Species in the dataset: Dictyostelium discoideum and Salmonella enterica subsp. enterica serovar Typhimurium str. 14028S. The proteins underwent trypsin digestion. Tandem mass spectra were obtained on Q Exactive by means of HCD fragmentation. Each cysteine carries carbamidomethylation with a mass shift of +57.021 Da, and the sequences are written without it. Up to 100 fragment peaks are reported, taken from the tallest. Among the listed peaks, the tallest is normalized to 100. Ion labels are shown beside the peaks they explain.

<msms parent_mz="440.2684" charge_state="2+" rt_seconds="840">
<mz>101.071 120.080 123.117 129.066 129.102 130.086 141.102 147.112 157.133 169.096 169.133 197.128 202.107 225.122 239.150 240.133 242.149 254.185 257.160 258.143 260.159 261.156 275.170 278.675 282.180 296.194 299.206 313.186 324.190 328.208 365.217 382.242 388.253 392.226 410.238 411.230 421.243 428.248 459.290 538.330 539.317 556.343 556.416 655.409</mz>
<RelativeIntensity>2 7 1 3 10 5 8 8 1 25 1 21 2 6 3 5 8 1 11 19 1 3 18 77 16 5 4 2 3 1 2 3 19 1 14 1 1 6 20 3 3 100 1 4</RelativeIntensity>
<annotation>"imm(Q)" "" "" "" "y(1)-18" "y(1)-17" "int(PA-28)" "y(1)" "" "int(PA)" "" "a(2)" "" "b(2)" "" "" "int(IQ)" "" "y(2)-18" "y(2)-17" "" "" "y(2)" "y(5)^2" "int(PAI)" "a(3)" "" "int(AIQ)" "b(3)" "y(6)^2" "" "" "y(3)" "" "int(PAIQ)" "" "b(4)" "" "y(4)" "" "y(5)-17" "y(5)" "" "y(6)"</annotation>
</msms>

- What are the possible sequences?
  (-17.03)-QIVPAIQK
Probability correct: 99%

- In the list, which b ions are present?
  b2, b3 and b4.

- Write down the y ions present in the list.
  y1, y2, y3, y4, y5 and y6.

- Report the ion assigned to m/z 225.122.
  You are looking at b(2) at m/z 225.122, which corresponds to the first 2 residues (QI), charge 1+.

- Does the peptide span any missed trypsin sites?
  None.